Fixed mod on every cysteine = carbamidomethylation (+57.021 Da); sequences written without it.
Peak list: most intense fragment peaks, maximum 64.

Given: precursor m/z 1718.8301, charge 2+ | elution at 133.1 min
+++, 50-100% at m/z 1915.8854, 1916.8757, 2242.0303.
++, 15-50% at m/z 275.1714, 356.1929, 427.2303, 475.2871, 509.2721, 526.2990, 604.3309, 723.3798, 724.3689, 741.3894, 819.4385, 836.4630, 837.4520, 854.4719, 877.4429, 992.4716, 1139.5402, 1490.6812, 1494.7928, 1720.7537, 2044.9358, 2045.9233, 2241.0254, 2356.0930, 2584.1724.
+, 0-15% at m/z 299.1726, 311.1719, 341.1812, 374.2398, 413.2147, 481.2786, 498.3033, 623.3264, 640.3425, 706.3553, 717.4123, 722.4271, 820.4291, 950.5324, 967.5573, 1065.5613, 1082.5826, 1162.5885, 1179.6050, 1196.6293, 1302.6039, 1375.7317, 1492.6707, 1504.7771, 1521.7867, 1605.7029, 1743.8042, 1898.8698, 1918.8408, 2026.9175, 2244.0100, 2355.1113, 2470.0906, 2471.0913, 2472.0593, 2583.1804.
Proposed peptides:
#1 NIQAVNTILDNPVEPVNDSTYFDCLETVAGK - confident, 99%
PTMs: only the fixed ones
Chemical formula: C149H234N38O53S
Calculated mass: 3435.6504 Da
Precursor mass error: -1.4 ppm
Share of listed intensity explained: 78%
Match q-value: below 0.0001
Organism: Nematostella vectensis
Neutral mass: 3435.646 Da
Stretches of unproven order: N1-Q3, P12-E14, P15-N17, S19-T20, A29-K31
Peak annotations: 1916.8757 is y17 iso1 | 1915.8854 is y17 | 2242.0303 is y20 iso1 | 427.2303 is b4 | 275.1714 is y3 | 837.4520 is b8-NH3 | 526.2990 is b5 | 836.4630 is b8-H2O | 2241.0254 is y20 | 741.3894 is b7 | 877.4429 is y8 | 475.2871 is y5 | 356.1929 is b3 | 854.4719 is b8 | 1139.5402 is y10 | 992.4716 is y9 | 1490.6812 is y13 | 723.3798 is b7-H2O | 509.2721 is b5-NH3 | 2584.1724 is y23 iso1 | 724.3689 is b7-NH3 | 604.3309 is y6 | 1179.6050 is b11-NH3 | 950.5324 is b9-NH3 | 1196.6293 is b11 | 2471.0913 is y22 iso1 | 374.2398 is y4 | 1302.6039 is y11 | 1605.7029 is y14 | 967.5573 is b9 | 413.2147 is internal QAVN | 1082.5826 is b10 | 1504.7771 is b14-NH3 | 1521.7867 is b14 | 1375.7317 is b13-NH3 | 640.3425 is b6 | 2026.9175 is y18-H2O | 299.1726 is internal QAV | 311.1719 is internal NPV | 717.4123 is y7 | 2583.1804 is y23 | 498.3033 is a5 | 1065.5613 is b10-NH3 | 2470.0906 is y22

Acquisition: The biological source of the sample is Nematostella vectensis. The sample was digested using trypsin. Peptides were fragmented with HCD and the spectra were recorded on Q Exactive.